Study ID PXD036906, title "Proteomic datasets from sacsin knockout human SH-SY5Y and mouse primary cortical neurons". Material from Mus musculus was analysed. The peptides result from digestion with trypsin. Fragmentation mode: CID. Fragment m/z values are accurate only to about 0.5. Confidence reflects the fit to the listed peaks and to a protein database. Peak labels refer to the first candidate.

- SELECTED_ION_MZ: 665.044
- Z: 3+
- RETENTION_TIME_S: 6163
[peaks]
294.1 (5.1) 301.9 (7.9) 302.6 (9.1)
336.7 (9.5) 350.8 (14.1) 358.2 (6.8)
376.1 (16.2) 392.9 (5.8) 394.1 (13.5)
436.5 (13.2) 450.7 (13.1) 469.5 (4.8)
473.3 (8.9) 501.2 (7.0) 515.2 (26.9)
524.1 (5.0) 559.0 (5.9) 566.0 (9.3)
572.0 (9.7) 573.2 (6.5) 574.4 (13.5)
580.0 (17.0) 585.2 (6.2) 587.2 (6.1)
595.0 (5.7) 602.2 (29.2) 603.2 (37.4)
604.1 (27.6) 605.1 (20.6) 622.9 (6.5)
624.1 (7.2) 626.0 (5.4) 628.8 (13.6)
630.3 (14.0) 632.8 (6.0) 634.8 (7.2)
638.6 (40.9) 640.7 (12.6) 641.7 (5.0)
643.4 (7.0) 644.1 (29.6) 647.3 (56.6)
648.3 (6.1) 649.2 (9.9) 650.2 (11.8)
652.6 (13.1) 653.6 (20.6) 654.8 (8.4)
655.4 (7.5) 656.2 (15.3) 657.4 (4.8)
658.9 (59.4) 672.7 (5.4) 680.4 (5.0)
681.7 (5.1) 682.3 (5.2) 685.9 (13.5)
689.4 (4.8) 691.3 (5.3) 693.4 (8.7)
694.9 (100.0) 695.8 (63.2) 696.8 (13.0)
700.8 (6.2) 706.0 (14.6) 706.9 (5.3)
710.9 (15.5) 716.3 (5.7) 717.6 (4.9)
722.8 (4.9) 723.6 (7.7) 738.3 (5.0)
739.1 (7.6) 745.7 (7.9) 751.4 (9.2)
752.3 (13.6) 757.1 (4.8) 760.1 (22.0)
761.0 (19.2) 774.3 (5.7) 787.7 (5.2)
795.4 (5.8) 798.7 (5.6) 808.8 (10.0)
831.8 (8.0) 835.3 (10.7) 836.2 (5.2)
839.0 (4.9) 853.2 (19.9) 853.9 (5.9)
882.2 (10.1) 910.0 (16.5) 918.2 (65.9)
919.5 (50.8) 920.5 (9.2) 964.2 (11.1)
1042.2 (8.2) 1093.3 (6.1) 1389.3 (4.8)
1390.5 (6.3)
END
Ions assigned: 835.3 = y6+, 647.3 = y10++, 350.8 = b2++, 787.7 = b3+, 515.2 = b5++, 580.0 = b6++, 694.9 = b8++, 910.0 = b11++, 689.4 = y5-NH3+, 638.6 = y10-H2O++, 685.9 = b8-H2O++, 751.4 = b9-H2O++, 658.9 = parent-H2O+++, 836.2 = y6+ isotope
Call: [TMT6plex]-K[TMT6plex]LSLEEETMWLR (99%)
PTMs: a TMT 6/10/11-plex tag on the N-terminus and a TMT 6/10/11-plex tag on K1; Share of listed intensity explained: 27%; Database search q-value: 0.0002; From protein: N-alpha-acetyltransferase 25, NatB auxiliary subunit (Naa25, Q8BWZ3); Position in protein: 677-688; Species: Mus musculus